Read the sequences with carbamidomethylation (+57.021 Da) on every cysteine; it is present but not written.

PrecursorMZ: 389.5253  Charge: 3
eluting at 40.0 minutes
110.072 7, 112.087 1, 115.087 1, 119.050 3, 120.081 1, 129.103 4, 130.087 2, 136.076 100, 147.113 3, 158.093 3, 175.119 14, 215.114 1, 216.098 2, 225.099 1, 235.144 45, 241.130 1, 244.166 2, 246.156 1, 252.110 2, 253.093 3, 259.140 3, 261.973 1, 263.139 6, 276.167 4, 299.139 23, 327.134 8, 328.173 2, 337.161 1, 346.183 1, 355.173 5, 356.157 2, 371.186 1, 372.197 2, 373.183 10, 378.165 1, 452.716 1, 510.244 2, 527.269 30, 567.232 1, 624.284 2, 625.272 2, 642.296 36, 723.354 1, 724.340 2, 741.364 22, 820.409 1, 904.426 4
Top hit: VYYVDHNTR, 55%; or VYYVN[Deamidated]HNTR, 35%
Observed mass: 1165.554 Da
Marked peaks (first sequence): 136.076 [imm. Y] | 235.144 [a(2)] | 642.296 [y(5)] | 527.269 [y(4)] | 299.139 [int YY-CO] | 741.364 [y(6)] | 175.119 [y(1)] | 373.183 [y(3)-NH3] | 327.134 [int YY] | 110.072 [imm. H] | 263.139 [b(2)] | 904.426 [y(7)] | 276.167 [y(2)] | 253.093 [int DH] | 259.140 [y(2)-NH3] | 158.093 [y(1)-NH3] | 625.272 [y(5)-NH3] | 372.197 [y(3)-H2O] | 624.284 [y(5)-H2O] | 216.098 [int NT] | 724.340 [y(6)-NH3] | 252.110 [int HN] | 510.244 [y(4)-NH3] | 112.087 [imm. R-NH3] | 225.099 [int DH-CO] | 723.354 [y(6)-H2O] | 452.716 [y(7)++] | 378.165 [int YVD] | 371.186 [y(6)++]

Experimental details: Taxon: Homo sapiens. Recorded for this sample: strain: HEK293T; material: cells; method: Q Exactive, data-dependent MS/MS. The protease used was trypsin. The experiment used HCD for fragmentation.